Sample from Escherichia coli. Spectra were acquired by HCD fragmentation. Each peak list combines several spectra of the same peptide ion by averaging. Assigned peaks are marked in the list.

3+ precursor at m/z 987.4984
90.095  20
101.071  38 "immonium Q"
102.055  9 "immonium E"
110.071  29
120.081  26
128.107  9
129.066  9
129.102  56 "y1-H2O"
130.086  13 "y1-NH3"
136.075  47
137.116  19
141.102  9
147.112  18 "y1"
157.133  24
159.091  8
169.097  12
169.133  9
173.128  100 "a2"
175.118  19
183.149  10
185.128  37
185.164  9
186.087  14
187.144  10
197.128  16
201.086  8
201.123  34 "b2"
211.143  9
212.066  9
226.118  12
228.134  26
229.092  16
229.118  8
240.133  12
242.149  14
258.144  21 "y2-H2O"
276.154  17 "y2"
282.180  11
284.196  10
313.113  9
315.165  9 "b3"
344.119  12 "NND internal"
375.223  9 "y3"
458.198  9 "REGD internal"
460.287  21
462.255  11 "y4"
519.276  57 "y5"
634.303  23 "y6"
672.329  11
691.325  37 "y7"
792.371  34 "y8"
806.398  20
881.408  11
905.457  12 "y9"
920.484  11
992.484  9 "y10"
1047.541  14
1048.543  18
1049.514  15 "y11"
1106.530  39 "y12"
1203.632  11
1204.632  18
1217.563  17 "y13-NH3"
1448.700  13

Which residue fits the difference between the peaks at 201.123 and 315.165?
They sit 114.042 apart, and that matches asparagine (N) (residue mass 114.043).

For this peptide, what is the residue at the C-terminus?
It is lysine (K).

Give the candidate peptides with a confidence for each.
TVNNDTLTIREGDALLQGGSLTGN(deam)GSVEK 0.99

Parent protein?
Antigen 43 (flu, P39180), residues 466 to 494.

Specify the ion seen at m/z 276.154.
m/z 276.154: y2, the last 2 residues (EK), charge 1+.